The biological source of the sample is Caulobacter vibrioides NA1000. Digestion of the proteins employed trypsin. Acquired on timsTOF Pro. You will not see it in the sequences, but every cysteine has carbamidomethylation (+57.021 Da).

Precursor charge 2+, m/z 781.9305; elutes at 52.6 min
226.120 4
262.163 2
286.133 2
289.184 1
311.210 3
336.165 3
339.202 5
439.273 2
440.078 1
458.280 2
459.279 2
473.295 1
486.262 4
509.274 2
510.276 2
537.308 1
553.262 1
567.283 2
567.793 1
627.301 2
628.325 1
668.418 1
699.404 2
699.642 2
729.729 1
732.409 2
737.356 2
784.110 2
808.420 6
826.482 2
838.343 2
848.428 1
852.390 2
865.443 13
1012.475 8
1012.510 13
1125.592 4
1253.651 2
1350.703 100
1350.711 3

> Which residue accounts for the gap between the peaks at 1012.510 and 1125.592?
The distance between the peaks is 113.082, which fits the residue mass of leucine or isoleucine (L/I), 113.084.

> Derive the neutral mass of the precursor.
Using (m/z − 1.00728) × 2, the mass is 1561.846 Da.

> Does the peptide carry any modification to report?
None to report.

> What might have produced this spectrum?
#1 VLPGALFGALDGYAAK	99%

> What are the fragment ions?
internal PGA = 226.120; y3 = 289.184; internal LPGA = 339.202; y5 = 509.274; y8 = 808.420; b9 = 826.482; y9 = 865.443; y10 = 1012.510; y11 = 1125.592; y13 = 1253.651; y14 = 1350.703